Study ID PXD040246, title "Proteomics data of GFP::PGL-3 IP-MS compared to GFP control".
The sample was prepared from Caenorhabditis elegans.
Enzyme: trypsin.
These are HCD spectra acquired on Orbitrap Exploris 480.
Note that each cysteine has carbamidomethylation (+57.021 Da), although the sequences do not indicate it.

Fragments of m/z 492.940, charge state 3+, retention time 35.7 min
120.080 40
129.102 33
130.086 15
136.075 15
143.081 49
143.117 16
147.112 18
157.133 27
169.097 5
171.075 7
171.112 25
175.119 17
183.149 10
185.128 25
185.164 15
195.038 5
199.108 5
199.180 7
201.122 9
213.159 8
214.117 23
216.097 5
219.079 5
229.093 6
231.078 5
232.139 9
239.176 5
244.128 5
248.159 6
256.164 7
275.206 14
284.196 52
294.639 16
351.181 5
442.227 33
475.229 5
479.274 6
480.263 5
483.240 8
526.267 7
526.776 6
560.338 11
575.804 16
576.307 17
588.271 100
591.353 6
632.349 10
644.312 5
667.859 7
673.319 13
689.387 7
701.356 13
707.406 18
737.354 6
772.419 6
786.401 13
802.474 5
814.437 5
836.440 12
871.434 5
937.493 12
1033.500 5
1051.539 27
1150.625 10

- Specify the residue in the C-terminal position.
  It is lysine (K).

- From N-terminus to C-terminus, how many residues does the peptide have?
  It contains 14 residues.

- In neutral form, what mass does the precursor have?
  1475.798 Da; that is (m/z − 1.00728) times 3.

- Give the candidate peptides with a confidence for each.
  AAALVNTEFGLDKK (near certain, 99%)

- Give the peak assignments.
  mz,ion
120.080,immonium F
129.102,y1-H2O
130.086,y1-NH3
143.081,b2
147.112,y1
214.117,b3
256.164,internal AAL
275.206,y2
284.196,internal ALV
526.267,y9^2
560.338,y5
575.804,y10^2
576.307,y10^2 13C
632.349,y11^2
667.859,y12^2
689.387,y6-H2O
707.406,y6
836.440,y7
937.493,y8
1051.539,y9

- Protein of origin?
  Probable fumarate hydratase, mitochondrial (fum-1, O17214), residues 93 to 106.

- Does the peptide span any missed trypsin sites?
  1 in total, after K13.